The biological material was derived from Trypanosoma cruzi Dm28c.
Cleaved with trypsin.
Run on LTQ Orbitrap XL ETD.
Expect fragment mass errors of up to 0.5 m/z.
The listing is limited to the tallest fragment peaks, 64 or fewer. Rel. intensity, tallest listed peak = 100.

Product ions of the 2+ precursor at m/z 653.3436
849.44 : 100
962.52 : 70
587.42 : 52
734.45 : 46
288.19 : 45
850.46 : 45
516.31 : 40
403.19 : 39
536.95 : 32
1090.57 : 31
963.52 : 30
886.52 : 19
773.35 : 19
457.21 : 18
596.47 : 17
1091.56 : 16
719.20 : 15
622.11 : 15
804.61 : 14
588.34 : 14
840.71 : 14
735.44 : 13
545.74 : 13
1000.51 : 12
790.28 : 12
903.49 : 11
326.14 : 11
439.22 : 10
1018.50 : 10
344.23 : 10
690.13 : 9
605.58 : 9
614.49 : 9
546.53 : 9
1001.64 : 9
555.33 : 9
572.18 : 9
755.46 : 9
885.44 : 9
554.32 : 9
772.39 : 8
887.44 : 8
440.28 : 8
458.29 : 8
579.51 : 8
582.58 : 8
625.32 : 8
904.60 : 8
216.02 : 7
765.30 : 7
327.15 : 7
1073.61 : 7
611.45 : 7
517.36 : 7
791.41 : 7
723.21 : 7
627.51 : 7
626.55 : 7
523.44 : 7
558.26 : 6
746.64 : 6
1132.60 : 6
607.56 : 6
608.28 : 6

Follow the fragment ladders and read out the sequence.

Precursor: m/z 653.3436; charge: 2+; neutral mass: 1304.673 Da.

y series read C-terminus first; origin at water plus a proton (19.018):
y2 288.19: +269.17 = a gap that could be L/I + R
y3 403.19: +115.00 = D
y4 516.31: +113.12 = L/I
y5 587.42: +71.11 = A
y6 734.45: +147.03 = F
y7 849.44: +114.99 = D
y8 962.52: +113.08 = L/I
y9 1090.57: +128.05 = K/Q
Step from the final y ion to the whole peptide (MH+): 215.11 = a gap that could be K/Q + S, or N + T

Reading the b ions from the N-terminus, with a proton (1.007) as the start:
b2 216.02: +215.01 = a gap that could be K/Q + S, or N + T
b3 344.23: +128.21 = K/Q
b4 457.21: +112.98 = L/I
b5 572.18: +114.97 = D
b6 719.20: +147.02 = F
b7 790.28: +71.08 = A
b8 903.49: +113.21 = L/I
b9 1018.50: +115.01 = D
Spacing between the final b ion and MH+ minus water: 269.17 = a gap that could be L/I + R

The steps fix [gap 215.01](K/Q)LDFALD[gap 269.17], where a mass stands for residues that they leave open. Mass does not tell L from I, so L stands for either.

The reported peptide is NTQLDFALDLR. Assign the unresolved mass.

215.01 Da is NT, whose residues add up to 215.091.
269.17 Da is LR, whose residues add up to 269.185.
The peptide's calculated mass is 1304.672 Da.

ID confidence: 99%
Peak labels: b2+ = 216.02 | y2+ = 288.19 | b3-H2O+ = 326.14 | b3+ = 344.23 | y3+ = 403.19 | b4-H2O+ = 439.22 | b4+ = 457.21 | y4+ = 516.31 | y4+ isotope = 517.36 | y9-H2O++ = 536.95 | y9++ = 545.74 | b5-H2O+ = 554.32 | b5-NH3+ = 555.33 | b5+ = 572.18 | y5+ = 587.42 | y5+ isotope = 588.34 | y10++ = 596.47 | b6+ = 719.20 | y6+ = 734.45 | y6+ isotope = 735.44 | b7-H2O+ = 772.39 | b7-NH3+ = 773.35 | b7+ = 790.28 | b7+ isotope = 791.41 | y7+ = 849.44 | y7+ isotope = 850.46 | b8-H2O+ = 885.44 | b8+ = 903.49 | b8+ isotope = 904.60 | y8+ = 962.52 | y8+ isotope = 963.52 | b9-H2O+ = 1000.51 | b9-H2O+ isotope = 1001.64 | b9+ = 1018.50 | y9-NH3+ = 1073.61 | y9+ = 1090.57 | y9+ isotope = 1091.56